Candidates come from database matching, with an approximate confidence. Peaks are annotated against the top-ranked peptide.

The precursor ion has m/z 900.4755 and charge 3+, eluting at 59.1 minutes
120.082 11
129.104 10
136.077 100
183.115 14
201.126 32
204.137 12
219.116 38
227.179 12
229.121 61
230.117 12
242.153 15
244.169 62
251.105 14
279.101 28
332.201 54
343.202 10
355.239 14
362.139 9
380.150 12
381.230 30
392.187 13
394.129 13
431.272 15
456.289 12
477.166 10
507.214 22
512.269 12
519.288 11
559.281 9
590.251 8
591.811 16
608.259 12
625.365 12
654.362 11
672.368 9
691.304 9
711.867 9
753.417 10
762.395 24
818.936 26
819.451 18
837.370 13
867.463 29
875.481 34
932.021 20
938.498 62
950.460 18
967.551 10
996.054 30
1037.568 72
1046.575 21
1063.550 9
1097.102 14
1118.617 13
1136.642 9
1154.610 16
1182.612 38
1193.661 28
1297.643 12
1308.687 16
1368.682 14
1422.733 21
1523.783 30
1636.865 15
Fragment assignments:
y1-H2O	129.104
imm(Y)	136.077
a2	201.126
int. LL	227.179
b2	229.121
int. TGA	230.117
int. QL	242.153
y2	244.169
int. DY-CO	251.105
int. DY	279.101
int. TGAL	343.202
int. GALL	355.239
int. YDT-H2O	362.139
int. YDT	380.150
y3	381.230
b3	392.187
int. DYD	394.129
b4	507.214
y4	512.269
y9^2	519.288
b5-H2O	590.251
b5	608.259
b6-H2O	691.304
y13^2	711.867
y6	753.417
y14^2	762.395
y15^2	818.936
b8	837.370
y7	867.463
y16^2	875.481
y17^2	932.021
y8	938.498
b9	950.460
y18^2	967.551
y19^2	996.054
y9	1037.568
y20^2	1046.575
b10	1063.550
y21^2	1097.102
y10	1136.642
y22^2	1154.610
y11	1193.661
y12	1308.687
y13	1422.733
y14	1523.783
y15	1636.865
Possible sequences:
#1 LDYDTTGALLLTNDGVVANQLMHPK, 99%
Formula: C118H191N31O39S; Precursor error: +15.2 ppm; Matched intensity: 77%; Bonds covered: 21 of 24; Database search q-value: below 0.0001; Organism: Leuconostoc gelidum; Stretches of unproven order: L1-D2, Q20-L21, P24-K25
Probably mixed in: AFIVADPGM[Oxidation]VQFGFVGK, charge 2, m/z 899.97; its peaks: y2 204.137, b2 219.116, b3 332.201, b4 431.272, y11 1182.612, y12 1297.643, y13 1368.682

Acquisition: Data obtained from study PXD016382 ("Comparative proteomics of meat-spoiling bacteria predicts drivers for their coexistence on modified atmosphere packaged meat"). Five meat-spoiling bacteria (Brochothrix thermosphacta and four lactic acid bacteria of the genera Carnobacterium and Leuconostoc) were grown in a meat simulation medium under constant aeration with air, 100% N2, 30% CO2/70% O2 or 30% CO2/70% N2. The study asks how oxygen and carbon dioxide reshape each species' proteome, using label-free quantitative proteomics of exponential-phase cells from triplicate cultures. Recorded for this sample: material: bacterial cells; medium: meat simulation medium; time: exponential growth phase. The protein sample was treated with trypsin for digestion. Instrument: Q Exactive HF-X, HCD.